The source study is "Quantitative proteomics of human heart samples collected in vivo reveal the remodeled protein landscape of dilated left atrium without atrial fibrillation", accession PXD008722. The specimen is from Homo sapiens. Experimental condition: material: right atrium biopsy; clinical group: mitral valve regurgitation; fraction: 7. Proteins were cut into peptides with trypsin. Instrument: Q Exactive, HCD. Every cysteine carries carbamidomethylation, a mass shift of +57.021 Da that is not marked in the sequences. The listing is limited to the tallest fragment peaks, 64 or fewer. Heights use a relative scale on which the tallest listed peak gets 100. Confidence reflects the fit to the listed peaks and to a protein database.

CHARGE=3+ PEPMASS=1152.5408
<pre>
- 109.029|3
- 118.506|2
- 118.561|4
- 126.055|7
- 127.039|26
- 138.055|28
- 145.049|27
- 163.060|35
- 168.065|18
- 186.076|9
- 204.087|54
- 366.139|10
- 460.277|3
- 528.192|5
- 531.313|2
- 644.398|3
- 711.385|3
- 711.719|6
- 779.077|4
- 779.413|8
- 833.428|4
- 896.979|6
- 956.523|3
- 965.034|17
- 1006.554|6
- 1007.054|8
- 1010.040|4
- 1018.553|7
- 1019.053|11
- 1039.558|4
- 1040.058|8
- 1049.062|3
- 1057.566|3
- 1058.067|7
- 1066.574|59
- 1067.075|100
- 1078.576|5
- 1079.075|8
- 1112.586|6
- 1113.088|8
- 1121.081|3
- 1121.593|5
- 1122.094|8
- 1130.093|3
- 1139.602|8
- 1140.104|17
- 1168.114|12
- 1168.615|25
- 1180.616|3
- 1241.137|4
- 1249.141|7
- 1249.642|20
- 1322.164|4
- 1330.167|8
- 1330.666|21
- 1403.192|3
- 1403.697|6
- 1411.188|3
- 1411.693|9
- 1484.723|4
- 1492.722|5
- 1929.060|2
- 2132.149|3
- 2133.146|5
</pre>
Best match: no reliable match
Precursor neutral mass: 3454.601 Da